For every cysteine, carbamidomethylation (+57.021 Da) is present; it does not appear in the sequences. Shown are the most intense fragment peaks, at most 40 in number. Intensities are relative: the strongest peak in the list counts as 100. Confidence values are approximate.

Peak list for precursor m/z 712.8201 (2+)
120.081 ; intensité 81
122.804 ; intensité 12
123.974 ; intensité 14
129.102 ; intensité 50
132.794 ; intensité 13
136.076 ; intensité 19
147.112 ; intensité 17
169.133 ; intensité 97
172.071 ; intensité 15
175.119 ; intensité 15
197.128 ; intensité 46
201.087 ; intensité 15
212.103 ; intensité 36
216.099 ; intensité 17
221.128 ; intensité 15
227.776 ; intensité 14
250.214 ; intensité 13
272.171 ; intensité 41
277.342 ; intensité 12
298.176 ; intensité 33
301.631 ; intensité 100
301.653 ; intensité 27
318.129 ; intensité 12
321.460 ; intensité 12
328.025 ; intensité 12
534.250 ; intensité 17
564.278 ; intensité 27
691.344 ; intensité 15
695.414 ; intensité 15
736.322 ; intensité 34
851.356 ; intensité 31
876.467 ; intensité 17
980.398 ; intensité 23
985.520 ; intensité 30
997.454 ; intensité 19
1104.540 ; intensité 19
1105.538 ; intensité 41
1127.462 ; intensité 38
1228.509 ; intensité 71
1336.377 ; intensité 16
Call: PVTFEDGDYEPR
ID confidence: confident, 99%
Could also be: nothing close
PTMs: none | Molecular formula: C63H89N15O23 | Precursor error: +0.1 ppm | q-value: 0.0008 | Order taken from the database: P1-V2, G7-D8, Y9-E10
Annotation: 120.081: immonium F, 136.076: immonium Y, 169.133: a2, 175.119: y1, 197.128: b2, 272.171: y2, 298.176: b3, 564.278: y4, 736.322: y6, 851.356: y7, 980.398: y8, 1127.462: y9, 1228.509: y10

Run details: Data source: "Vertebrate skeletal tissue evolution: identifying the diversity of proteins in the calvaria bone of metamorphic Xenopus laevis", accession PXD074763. The origin of the sample is Xenopus laevis. Sample conditions: material: calvaria bone (frontoparietal); time: stage NF60 (metamorphic tadpole). Enzyme: trypsin. MS/MS on Q Exactive HF-X, fragmentation by HCD.